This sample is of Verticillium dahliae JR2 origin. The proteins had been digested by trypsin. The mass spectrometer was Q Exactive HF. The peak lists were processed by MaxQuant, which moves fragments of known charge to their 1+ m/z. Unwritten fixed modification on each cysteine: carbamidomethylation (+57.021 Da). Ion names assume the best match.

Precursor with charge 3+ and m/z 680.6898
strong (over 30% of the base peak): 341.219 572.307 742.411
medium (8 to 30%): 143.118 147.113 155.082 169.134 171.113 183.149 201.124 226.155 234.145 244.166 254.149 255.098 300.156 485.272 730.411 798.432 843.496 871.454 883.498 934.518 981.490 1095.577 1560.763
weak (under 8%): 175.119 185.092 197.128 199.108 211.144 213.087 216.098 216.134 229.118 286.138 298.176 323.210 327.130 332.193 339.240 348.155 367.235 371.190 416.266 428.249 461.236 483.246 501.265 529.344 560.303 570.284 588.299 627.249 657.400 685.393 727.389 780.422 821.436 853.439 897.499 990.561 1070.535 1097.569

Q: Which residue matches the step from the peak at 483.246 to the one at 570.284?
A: Measured gap 87.038 versus residue mass 87.032: a match to serine (S).

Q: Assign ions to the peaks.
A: {"y1": 147.113, "y2": 244.166, "y3": 341.219, "y3 2+": 171.113, "y4": 428.249, "y5": 485.272, "y6": 572.307, "y7": 685.393, "y8": 742.411, "y9": 871.454, "b4": 483.246, "b5": 570.284, "b10": 1070.535, "y2-H2O": 226.155, "y3-H2O": 323.210, "y9-H2O": 853.439, "y15-NH3 2+": 727.389, "b2-H2O": 255.098, "b7-NH3": 780.422, "b9-H2O": 981.490, "internal PL-CO": 183.149, "internal SP": 185.092, "internal LS": 201.124, "internal PL": 211.144, "internal SK": 216.134, "internal VE": 229.118, "internal VEG": 286.138, "internal PLS": 298.176, "internal AVE": 300.156}

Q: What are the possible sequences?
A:
  [+42.0106]-TEPLSKVDSAVEGLSGSPPK: 0.99

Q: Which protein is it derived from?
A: DUF6699 domain-containing protein (BJF96_g31, A0A2J8EHD7), residues 2 to 21.

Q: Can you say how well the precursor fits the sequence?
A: m/z (calc) = 680.6880; error = +2.6 ppm.

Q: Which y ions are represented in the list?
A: y1, y2, y3, y4, y5, y6, y7, y8 and y9.